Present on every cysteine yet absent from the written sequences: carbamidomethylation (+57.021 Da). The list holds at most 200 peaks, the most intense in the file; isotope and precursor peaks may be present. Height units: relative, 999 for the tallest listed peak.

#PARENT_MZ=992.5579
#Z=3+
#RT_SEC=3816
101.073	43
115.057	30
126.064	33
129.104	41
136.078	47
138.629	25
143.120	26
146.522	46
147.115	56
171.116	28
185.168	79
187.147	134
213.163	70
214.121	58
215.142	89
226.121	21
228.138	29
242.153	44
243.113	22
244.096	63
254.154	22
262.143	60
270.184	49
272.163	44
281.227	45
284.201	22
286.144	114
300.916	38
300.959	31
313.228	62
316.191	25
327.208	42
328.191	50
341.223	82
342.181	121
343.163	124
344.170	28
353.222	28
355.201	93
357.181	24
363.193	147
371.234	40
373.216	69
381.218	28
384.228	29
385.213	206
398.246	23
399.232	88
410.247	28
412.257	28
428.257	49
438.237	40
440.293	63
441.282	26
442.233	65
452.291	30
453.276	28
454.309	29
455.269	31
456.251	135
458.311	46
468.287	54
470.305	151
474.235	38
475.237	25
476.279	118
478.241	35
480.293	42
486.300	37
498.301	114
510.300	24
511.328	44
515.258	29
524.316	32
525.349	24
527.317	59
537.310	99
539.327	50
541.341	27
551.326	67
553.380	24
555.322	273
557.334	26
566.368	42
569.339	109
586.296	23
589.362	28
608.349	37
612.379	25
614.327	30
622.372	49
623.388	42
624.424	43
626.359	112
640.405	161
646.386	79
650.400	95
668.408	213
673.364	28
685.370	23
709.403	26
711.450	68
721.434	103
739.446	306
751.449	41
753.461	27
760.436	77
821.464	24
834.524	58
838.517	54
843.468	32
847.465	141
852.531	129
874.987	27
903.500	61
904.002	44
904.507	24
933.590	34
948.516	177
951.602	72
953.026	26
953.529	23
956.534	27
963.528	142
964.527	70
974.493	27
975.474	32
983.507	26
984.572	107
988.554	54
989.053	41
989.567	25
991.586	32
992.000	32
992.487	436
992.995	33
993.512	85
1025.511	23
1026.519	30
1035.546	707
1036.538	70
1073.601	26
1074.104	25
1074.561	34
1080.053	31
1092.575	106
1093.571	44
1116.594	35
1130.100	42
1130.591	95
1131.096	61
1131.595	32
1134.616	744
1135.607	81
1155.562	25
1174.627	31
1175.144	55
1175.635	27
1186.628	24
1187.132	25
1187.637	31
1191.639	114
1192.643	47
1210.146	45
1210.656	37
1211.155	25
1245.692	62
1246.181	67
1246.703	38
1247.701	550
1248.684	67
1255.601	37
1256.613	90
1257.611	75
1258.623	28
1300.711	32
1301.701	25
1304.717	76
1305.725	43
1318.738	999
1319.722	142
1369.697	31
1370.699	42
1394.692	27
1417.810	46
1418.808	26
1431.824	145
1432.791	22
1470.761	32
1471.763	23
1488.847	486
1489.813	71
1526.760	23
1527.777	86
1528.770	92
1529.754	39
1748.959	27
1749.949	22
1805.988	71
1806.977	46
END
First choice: TLTGIAASDGIAVGPAYLLVEPDLSFEKK (fairly confident)
PTMs: none; Theoretical neutral mass: 2974.5903 Da; Intensity explained: 16%
Interpreted peaks: 129.104 [y1-H2O] | 136.078 [Y immonium] | 147.115 [y1] | 187.147 [a2] | 215.142 [b2] | 316.191 [b3] | 355.201 [b4-H2O] | 373.216 [b4] | 468.287 [b5-H2O] | 486.300 [b5] | 539.327 [b6-H2O] | 551.326 [y4] | 557.334 [b6] | 709.403 [y12++] | 751.449 [y6] | 874.987 [y15++] | 903.500 [y16++] | 904.002 [y16++ isotope] | 904.507 [y16++ 2nd isotope] | 953.026 [y17++] | 953.529 [y17++ isotope] | 963.528 [y8] | 964.527 [y8 isotope] | 988.554 [y18++] | 989.053 [y18++ isotope] | 1073.601 [y20++] | 1074.104 [y20++ isotope] | 1074.561 [y9-H2O] | 1092.575 [y9] | 1093.571 [y9 isotope] | 1174.627 [y22++] | 1191.639 [y10] | 1192.643 [y10 isotope] | 1210.146 [y23++] | 1210.656 [y23++ isotope] | 1211.155 [y23++ 2nd isotope] | 1245.692 [y24++] | 1304.717 [y11] | 1305.725 [y11 isotope] | 1417.810 [y12] | 1418.808 [y12 isotope] | 1748.959 [y15] | 1749.949 [y15 isotope] | 1805.988 [y16] | 1806.977 [y16 isotope]
Apparently also in the isolation window: VNQIGTLTETFDAIEMAK, charge 2, m/z 991.01; its peaks: 214.121 [b2] | 342.181 [b3] | 455.269 [b4] | 478.241 [y4] | 1025.511 [y9] | 1255.601 [y11] | 1526.760 [y14]

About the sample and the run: Experimental condition: material: bacterial cells; medium: meat simulation medium; time: exponential growth phase. The protease here was trypsin. Fragmentation: HCD; instrument: Q Exactive HF-X.